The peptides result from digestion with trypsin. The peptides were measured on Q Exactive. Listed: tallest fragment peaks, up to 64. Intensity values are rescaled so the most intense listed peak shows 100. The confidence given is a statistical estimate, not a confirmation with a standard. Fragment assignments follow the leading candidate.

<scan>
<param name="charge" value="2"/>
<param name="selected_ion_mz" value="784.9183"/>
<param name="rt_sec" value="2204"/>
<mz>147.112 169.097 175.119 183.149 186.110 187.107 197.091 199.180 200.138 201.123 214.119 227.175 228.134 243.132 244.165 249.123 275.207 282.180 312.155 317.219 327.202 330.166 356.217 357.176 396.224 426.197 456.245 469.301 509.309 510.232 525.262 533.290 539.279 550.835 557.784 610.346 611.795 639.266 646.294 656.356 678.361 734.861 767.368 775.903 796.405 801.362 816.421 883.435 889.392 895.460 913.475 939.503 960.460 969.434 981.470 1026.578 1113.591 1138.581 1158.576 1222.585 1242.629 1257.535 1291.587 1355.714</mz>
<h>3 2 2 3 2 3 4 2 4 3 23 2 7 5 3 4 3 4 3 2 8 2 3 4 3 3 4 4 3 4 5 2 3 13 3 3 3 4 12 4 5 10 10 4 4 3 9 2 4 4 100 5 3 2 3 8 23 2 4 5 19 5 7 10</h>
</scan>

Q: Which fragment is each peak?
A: 147.112 y1, 275.207 y2, 533.290 y4, 816.421 y6, 913.475 y7, 1113.591 y9, 1242.629 y10, 1355.714 y11, 678.361 y11++, 214.119 b2, 327.202 b3, 456.245 b4, 656.356 b6, 895.460 y7-H2O, 197.091 b2-NH3, 525.262 b5-H2O, 775.903 prec-H2O++, 200.138 internal NL-CO, 201.123 internal SL, 228.134 internal NL, 243.132 internal LE, 312.155 internal LES-H2O, 330.166 internal LES, 357.176 internal NLE, 510.232 internal PPWE, 767.368 internal PPWEEK

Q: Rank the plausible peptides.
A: VNLESLPPWEEKK
Confidence: near certain

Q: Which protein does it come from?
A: Nucleic acid-binding protein (MGN6.19, F4JXC2), residues 218 to 230 (other genes whose proteins hold it: 4).

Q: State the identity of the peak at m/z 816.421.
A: The ion y6 gives the peak at m/z 816.421; it corresponds to the last 6 residues (PWEEKK), charge 1+.

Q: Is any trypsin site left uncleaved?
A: 1, C-terminal to K12.

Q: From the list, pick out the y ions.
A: y1, y2, y4, y6, y7, y9, y10 and y11.